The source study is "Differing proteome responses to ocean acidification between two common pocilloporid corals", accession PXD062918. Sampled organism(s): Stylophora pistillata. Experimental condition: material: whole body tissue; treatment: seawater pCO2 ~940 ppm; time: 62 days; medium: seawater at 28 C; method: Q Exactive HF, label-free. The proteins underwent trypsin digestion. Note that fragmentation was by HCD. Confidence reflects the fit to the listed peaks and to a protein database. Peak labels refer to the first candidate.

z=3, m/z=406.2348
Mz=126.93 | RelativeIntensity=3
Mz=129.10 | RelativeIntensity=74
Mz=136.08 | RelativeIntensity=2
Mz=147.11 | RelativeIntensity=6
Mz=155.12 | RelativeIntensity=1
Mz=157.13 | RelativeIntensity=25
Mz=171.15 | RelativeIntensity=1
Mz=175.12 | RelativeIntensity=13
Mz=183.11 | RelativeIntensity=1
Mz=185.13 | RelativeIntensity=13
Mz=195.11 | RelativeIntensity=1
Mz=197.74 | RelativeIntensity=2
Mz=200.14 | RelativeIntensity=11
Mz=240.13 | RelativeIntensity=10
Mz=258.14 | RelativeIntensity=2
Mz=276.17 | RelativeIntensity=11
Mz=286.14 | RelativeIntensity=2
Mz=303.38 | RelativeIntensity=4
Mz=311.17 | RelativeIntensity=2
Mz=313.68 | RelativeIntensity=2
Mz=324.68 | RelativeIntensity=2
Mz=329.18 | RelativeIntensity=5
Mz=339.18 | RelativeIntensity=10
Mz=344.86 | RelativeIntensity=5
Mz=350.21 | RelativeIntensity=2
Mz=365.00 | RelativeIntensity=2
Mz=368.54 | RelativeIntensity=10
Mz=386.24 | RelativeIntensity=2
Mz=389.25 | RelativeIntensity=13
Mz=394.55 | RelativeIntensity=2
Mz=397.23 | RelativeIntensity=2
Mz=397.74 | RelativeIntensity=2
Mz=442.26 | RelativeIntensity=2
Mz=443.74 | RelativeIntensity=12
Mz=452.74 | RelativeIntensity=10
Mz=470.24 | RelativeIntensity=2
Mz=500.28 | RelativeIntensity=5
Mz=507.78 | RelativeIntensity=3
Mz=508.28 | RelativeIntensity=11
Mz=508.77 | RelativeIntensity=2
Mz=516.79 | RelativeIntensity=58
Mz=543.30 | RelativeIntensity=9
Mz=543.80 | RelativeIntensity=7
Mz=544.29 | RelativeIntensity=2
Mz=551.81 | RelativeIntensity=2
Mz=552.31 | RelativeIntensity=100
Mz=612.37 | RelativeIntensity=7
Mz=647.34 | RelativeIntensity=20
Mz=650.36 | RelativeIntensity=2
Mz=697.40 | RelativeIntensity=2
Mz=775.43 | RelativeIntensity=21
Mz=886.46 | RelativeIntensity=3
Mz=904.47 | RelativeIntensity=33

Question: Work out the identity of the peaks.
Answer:
- y1 +R, 175.12
- y2 +T, 276.17
- y3 +L, 389.25
- y5 +EE, 647.34
- y6 +K, 775.43
- y7 +E, 904.47
- y7^2+, 452.74
- y8^2+ +K, 516.79
- y8^3+, 344.86
- y9^2+ +A, 552.31
- y9^3+, 368.54
- b2 +LA, 185.13
- b4 +KE, 442.26
- b6^2+ +KE, 350.21
- y4-H2O, 500.28
- y7-H2O, 886.46
- y7-H2O^2+, 443.74
- y8-H2O^2+, 507.78
- y8-NH3^2+, 508.28
- y9-H2O^2+, 543.30
- y9-NH3^2+, 543.80
- a2, 157.13
- AK internal, 200.14
- KE-H2O internal, 240.13
- KE internal, 258.14
- AKE internal, 329.18
- KEK internal, 386.24

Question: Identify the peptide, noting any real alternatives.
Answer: LAKEKEELTR
Confidence: 99%